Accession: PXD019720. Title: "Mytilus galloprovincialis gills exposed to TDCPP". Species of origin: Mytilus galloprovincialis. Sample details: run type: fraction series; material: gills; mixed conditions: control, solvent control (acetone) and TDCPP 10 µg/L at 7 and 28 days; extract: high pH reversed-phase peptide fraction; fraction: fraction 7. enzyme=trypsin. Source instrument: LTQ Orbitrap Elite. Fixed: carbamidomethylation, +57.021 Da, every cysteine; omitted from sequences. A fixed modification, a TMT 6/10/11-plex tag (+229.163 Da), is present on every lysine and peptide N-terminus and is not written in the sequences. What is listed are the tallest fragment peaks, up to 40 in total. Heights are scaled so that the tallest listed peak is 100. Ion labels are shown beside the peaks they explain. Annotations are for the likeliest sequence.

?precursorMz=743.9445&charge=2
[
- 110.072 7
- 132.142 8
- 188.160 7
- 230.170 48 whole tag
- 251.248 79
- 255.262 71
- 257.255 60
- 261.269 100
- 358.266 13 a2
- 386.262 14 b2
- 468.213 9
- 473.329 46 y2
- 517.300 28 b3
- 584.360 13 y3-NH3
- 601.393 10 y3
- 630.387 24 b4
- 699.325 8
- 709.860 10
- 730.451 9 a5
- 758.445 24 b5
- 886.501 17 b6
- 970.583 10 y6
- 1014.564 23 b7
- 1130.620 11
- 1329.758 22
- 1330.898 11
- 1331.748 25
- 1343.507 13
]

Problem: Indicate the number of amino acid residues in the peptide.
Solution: Peptide length = 9 residues.

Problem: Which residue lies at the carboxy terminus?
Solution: Lysine, written K.

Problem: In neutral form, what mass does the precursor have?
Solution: With 1.00728 as the proton mass, (m/z − 1.00728) × 2 = 1485.874 Da.

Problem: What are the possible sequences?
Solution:
#1 GVMLQQQPK (99%)

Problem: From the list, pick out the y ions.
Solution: y2, y3 and y6.

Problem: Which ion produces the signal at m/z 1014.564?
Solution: The identity of the m/z 1014.564 peak is b7: the first 7 residues (GVMLQQQ), charge 1+.

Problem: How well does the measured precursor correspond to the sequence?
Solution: m/z (calc) = 743.9444; error = +0.1 ppm.

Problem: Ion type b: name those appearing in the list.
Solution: b2, b3, b4, b5, b6 and b7.